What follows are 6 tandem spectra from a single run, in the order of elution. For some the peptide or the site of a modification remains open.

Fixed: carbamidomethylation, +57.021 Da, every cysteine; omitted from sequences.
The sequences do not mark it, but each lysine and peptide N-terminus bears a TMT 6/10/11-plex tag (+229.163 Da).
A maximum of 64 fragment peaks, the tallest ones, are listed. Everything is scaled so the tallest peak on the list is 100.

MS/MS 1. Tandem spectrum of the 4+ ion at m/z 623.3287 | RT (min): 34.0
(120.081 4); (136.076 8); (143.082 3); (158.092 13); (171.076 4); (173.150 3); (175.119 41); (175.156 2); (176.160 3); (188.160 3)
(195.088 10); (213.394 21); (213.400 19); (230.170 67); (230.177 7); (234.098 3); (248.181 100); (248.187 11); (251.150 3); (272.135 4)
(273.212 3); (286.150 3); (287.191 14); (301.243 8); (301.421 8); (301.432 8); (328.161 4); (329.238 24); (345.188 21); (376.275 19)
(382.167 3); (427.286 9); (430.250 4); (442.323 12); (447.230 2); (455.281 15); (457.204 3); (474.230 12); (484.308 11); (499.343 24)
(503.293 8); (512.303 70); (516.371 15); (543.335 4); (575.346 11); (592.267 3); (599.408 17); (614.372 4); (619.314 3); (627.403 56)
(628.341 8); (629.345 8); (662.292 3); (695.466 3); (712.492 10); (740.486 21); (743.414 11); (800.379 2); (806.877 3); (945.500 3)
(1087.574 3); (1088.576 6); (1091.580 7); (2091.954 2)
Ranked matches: unidentified

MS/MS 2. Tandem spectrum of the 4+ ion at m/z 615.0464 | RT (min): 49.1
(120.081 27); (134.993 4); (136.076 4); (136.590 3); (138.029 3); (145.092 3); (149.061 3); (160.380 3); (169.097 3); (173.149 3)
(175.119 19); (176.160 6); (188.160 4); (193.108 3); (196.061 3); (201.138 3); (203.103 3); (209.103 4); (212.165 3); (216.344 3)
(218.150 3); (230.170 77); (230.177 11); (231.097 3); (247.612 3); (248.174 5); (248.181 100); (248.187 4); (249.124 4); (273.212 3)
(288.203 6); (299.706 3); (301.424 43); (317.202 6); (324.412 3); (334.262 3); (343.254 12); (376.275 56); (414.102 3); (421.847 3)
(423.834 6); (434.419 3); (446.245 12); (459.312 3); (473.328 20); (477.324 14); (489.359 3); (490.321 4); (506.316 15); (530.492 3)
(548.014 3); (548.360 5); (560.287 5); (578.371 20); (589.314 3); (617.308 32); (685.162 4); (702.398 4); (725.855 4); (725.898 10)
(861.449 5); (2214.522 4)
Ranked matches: not identified

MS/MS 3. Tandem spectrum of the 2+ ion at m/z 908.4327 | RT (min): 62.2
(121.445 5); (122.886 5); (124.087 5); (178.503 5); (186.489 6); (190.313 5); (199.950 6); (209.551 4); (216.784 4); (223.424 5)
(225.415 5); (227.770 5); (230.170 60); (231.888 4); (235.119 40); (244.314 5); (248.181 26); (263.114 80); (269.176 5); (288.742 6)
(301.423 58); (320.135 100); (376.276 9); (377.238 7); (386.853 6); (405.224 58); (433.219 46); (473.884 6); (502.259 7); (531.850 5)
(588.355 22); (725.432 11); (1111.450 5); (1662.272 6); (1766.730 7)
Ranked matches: no reliable match

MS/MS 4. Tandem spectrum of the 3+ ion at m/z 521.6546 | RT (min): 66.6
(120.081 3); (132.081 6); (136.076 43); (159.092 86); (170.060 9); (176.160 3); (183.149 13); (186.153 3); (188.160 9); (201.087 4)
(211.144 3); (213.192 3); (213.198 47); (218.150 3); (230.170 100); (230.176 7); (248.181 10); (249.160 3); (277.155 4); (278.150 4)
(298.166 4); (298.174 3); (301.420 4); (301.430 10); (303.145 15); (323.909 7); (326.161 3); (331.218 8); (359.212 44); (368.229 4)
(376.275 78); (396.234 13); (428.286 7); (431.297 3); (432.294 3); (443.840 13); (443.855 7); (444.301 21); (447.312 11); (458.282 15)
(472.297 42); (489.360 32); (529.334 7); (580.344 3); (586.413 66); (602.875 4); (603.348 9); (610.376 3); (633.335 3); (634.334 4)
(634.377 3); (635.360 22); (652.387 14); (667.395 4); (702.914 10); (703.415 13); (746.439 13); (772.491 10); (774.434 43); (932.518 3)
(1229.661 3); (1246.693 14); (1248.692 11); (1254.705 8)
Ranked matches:
#1 EIYRWPIK 98%
Explained peaks:
376.275	y1
489.360	y2
586.413	y3
772.491	y4
602.875	y7^2
359.212	b1
472.297	b2
635.360	b3
396.234	b4^2
774.434	b4-17
331.218	a1
444.301	a2
183.149	int. PI-28
211.144	int. PI
249.160	int. IY-28
277.155	int. IY
136.076	immonium Y
159.092	immonium W
230.170	whole tag

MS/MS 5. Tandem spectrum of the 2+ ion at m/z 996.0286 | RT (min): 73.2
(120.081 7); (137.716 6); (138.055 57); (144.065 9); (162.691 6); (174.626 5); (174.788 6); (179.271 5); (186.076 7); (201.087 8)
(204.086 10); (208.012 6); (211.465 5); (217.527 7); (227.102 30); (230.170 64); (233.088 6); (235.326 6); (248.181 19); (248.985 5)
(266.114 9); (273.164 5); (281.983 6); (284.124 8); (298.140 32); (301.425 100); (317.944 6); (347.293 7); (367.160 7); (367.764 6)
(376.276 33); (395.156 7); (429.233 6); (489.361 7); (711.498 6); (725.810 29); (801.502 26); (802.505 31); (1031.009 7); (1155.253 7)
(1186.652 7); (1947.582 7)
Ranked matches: no peptide assigned

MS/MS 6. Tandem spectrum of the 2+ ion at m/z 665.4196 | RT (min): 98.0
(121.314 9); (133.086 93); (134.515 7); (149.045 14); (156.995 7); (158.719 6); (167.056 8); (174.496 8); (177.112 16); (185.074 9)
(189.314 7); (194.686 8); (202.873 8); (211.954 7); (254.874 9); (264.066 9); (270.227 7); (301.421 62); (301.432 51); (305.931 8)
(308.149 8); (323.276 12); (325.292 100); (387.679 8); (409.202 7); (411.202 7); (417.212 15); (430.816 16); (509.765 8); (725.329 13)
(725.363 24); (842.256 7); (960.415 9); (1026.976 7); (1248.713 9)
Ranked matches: none found

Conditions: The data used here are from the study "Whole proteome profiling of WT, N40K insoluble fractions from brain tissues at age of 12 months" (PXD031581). The sample is from Mus musculus. enzyme=trypsin. Fragmentation: HCD; instrument: Q Exactive HF.